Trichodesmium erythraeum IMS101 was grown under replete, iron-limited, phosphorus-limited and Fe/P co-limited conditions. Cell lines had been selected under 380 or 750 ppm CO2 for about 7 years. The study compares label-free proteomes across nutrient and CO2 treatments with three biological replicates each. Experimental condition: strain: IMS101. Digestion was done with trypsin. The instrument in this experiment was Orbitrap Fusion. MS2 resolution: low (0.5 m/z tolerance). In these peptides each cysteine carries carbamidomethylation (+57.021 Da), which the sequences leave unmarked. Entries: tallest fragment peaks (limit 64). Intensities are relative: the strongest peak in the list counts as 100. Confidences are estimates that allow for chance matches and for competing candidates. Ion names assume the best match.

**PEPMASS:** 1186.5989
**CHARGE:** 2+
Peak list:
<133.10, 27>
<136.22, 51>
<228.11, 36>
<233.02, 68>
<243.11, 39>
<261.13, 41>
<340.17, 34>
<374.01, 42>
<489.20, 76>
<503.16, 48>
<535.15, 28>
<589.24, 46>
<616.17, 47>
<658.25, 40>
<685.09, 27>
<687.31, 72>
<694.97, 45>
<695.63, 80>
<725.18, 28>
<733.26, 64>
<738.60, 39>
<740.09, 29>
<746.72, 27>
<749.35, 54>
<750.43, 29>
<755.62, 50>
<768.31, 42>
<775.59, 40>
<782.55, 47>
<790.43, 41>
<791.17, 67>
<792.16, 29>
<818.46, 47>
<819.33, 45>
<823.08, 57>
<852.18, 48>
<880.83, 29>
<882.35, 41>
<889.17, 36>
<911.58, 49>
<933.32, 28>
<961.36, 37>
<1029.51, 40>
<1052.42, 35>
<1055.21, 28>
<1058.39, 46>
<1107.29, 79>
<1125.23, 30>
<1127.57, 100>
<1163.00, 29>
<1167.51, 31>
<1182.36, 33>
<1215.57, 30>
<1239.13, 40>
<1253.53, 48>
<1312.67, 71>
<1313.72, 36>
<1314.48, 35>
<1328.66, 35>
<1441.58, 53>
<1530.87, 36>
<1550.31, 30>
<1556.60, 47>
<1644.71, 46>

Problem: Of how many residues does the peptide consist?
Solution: Its length is 21 residues.

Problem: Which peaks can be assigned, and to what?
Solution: 489.20 is y4 | 687.31 is y6 | 1215.57 is y11 | 1312.67 is y12 | 1441.58 is y13 | 1556.60 is y14 | 243.11 is b2 | 340.17 is b3 | 503.16 is b4 | 616.17 is b5 | 768.31 is y7-H2O | 136.22 is imm Y | 1313.72 is y12 M+1

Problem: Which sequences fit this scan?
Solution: NQPYILSDEPTQSLVVVCPGR, 99%

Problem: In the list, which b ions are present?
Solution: b2, b3, b4 and b5.

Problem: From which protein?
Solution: Aldose 1-epimerase (Tery_3963, Q10XN6), residues 8 to 28.

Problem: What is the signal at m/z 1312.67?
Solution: For m/z 1312.67, the assignment is y12: the last 12 residues (PTQSLVVVCPGR), charge 1+.